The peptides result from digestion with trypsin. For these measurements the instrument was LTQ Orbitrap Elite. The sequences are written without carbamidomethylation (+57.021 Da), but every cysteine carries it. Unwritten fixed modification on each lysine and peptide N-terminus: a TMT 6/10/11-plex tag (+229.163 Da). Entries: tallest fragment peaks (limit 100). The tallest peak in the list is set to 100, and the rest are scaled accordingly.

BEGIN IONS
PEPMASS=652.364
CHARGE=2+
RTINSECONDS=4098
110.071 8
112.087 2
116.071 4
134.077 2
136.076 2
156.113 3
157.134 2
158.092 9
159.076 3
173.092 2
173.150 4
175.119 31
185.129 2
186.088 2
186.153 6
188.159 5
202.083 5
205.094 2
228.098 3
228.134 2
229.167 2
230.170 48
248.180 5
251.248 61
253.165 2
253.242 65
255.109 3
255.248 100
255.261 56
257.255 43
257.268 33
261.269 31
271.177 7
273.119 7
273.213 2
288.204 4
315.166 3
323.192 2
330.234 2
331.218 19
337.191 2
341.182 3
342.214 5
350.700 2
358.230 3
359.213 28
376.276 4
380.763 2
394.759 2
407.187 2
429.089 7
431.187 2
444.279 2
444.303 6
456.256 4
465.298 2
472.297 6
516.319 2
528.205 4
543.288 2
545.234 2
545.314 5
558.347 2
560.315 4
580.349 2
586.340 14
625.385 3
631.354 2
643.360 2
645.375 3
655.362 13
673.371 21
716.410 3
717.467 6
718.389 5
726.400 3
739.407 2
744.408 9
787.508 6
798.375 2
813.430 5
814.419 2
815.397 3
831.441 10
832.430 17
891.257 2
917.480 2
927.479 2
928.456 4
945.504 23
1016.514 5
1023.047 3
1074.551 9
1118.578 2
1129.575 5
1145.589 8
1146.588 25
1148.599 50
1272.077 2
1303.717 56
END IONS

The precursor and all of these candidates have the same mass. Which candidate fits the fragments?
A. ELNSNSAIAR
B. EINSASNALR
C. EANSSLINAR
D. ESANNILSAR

The answer is B. Matched b and y fragment ions: 9 for A, 14 for B, 4 for C and 3 for D.

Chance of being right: 0.99
Annotation: 112.087 is immonium R-NH3, 158.092 is y1-NH3, 175.119 is y1, 230.170 is cleaved tag, 255.109 is int(NSA-H2O), 271.177 is y2-NH3, 273.119 is int(NSA), 288.204 is y2, 315.166 is int(INS), 331.218 is a1, 342.214 is y3-NH3, 359.213 is b1, 444.303 is a2, 456.256 is y4-NH3, 472.297 is b2, 543.288 is y5-NH3, 558.347 is a3, 560.315 is y5, 586.340 is b3, 631.354 is y6, 643.360 is prec-H2O++, 645.375 is a4, 655.362 is b4-H2O, 673.371 is b4, 716.410 is a5, 718.389 is y7, 726.400 is b5-H2O, 744.408 is b5, 813.430 is b6-H2O, 814.419 is b6-NH3, 815.397 is y8-NH3, 831.441 is b6, 832.430 is y8, 927.479 is b7-H2O, 928.456 is b7-NH3, 945.504 is y9, 1016.514 is b8, 1303.717 is prec